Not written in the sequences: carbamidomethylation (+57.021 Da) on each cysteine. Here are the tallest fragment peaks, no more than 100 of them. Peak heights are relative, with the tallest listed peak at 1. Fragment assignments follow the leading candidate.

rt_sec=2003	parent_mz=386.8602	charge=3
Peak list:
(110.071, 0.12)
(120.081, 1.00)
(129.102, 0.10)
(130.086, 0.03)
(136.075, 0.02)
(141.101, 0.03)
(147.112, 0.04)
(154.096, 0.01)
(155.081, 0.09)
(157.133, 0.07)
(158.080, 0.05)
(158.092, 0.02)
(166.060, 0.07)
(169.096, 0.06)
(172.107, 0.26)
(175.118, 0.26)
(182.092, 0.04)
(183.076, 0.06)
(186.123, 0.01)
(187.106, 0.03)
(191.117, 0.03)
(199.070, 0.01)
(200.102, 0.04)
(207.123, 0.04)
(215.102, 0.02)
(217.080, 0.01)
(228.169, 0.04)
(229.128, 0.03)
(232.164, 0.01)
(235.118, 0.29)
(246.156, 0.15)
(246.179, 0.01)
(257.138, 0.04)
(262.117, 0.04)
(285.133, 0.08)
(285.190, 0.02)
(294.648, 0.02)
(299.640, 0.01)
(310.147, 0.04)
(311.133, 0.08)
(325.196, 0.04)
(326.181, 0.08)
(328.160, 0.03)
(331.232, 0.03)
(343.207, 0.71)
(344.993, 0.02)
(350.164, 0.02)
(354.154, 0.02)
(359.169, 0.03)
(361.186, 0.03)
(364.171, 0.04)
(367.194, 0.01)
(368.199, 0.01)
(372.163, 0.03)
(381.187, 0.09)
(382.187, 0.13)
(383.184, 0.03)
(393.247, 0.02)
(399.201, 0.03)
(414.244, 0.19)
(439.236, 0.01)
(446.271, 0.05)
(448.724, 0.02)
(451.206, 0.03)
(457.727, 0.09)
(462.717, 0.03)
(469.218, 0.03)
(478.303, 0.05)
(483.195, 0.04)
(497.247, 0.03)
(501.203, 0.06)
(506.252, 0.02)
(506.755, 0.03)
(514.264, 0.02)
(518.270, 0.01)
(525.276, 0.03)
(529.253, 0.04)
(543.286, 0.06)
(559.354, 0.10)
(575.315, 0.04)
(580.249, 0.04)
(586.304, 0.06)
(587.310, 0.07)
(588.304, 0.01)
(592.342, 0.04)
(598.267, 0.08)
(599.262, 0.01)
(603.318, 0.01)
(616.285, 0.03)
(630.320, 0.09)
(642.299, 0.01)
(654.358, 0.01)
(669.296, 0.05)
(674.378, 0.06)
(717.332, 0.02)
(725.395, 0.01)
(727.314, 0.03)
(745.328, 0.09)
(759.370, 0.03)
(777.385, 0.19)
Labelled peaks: 175.118 [y1 +R], 246.156 [y2 +A], 343.207 [y3 +P], 172.107 [y3^2], 414.244 [y4 +A], 543.286 [y5 +E], 630.320 [y6 +S], 777.385 [y7 +F], 457.727 [y8^2 +H], 506.252 [y9^2 +P], 382.187 [b3 +FPH], 529.253 [b4 +F], 616.285 [b5 +S], 745.328 [b6 +E], 158.092 [y1-NH3], 229.128 [y2-NH3], 325.196 [y3-H2O], 326.181 [y3-NH3], 525.276 [y5-H2O], 759.370 [y7-H2O], 448.724 [y8-H2O^2], 497.247 [y9-H2O^2], 299.640 [b5-H2O^2], 727.314 [b6-H2O], 717.332 [a6], 381.187 [p-NH3^3], 141.101 [int AP-CO], 169.096 [int AP], 199.070 [int SE-H2O], 207.123 [int PH-CO], 217.080 [int SE], 235.118 [int PH], 257.138 [int HF-CO], 285.133 [int HF], 354.154 [int HFS-H2O], 372.163 [int HFS], 469.218 [int PHFS], 669.296 [int PHFSEA], 110.071 [immonium H], 120.081 [immonium F]
Assignment: FPHFSEAPAR
Estimated confidence: 99%
Modified residues: none; Chemical formula: C54H75N15O14; Theoretical neutral mass: 1157.5618 Da; Mass error: -2.6 ppm; Share of listed intensity explained: 68%; Observed mass: 1157.559 Da; Stretches of unproven order: none

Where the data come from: Organism(s): Homo sapiens. Fragmentation mode: HCD.